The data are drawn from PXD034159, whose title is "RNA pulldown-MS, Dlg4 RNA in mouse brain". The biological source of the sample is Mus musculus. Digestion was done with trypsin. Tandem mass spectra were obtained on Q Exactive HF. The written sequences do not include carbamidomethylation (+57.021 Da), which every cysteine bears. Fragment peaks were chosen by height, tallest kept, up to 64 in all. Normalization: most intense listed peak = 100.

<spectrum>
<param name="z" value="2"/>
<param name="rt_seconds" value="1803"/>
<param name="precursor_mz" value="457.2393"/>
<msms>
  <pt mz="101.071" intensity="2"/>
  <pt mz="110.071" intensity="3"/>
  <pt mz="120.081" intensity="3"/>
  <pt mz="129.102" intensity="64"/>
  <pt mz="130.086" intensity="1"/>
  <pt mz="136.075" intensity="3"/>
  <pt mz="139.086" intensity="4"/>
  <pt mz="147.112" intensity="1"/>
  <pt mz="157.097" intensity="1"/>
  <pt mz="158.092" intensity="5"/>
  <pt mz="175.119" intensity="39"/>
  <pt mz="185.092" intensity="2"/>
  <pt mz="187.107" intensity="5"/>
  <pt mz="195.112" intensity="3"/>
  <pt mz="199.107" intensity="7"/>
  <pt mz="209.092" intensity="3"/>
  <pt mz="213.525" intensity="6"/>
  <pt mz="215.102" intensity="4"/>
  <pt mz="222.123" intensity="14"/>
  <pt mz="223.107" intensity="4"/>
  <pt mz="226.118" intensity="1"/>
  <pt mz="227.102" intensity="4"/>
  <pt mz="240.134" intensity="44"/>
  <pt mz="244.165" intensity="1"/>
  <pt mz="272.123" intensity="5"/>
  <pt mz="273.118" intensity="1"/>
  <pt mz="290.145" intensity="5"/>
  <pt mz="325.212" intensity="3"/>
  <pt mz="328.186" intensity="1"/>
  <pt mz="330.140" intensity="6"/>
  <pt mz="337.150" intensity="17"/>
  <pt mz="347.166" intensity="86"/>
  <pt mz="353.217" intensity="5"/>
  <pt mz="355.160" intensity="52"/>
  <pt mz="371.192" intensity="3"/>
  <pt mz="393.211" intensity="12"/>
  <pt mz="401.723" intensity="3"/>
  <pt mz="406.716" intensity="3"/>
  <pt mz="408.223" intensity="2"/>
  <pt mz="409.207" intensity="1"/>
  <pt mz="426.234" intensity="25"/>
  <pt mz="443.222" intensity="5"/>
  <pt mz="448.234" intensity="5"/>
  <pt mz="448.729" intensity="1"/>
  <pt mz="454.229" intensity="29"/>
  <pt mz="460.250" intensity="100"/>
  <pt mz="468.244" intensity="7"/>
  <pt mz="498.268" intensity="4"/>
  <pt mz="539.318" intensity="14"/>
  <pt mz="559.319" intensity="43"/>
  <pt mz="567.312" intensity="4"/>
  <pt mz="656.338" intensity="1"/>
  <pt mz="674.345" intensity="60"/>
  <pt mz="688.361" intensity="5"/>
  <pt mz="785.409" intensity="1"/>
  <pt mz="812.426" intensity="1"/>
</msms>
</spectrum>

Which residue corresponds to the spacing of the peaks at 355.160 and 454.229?
Peak-to-peak difference 99.069; matches valine (V), residue mass 99.068.

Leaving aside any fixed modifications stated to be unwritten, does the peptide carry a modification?
Yes, cyclisation to pyroglutamate on the N-terminus.

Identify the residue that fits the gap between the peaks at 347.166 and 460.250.
The peaks are 113.084 apart, matching leucine or isoleucine (L/I) with residue mass 113.084.

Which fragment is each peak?
175.119 -> y(1), 290.145 -> y(2), 347.166 -> y(3), 460.250 -> y(4), 559.319 -> y(5), 674.345 -> y(6), 401.723 -> y(7)^2, 240.134 -> b(2), 355.160 -> b(3), 454.229 -> b(4), 567.312 -> b(5), 158.092 -> y(1)-NH3, 273.118 -> y(2)-NH3, 330.140 -> y(3)-NH3, 443.222 -> y(4)-NH3, 656.338 -> y(6)-H2O, 785.409 -> y(7)-NH3, 393.211 -> y(7)-NH3^2, 222.123 -> b(2)-H2O, 223.107 -> b(2)-NH3, 337.150 -> b(3)-H2O, 426.234 -> a(4), 539.318 -> a(5), 448.234 -> prec-H2O^2, 448.729 -> prec-NH3^2, 187.107 -> int(DV-CO), 215.102 -> int(DV), 328.186 -> int(DVL), 101.071 -> imm. Q

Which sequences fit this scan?
#1 [Gln->pyro-Glu]-QKDVLGDR, 99%

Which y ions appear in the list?
y1, y2, y3, y4, y5, y6 and y7.

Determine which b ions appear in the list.
b2, b3, b4 and b5.

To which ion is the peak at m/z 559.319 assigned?
That peak, m/z 559.319, is y(5): the last 5 residues (VLGDR), charge 1+.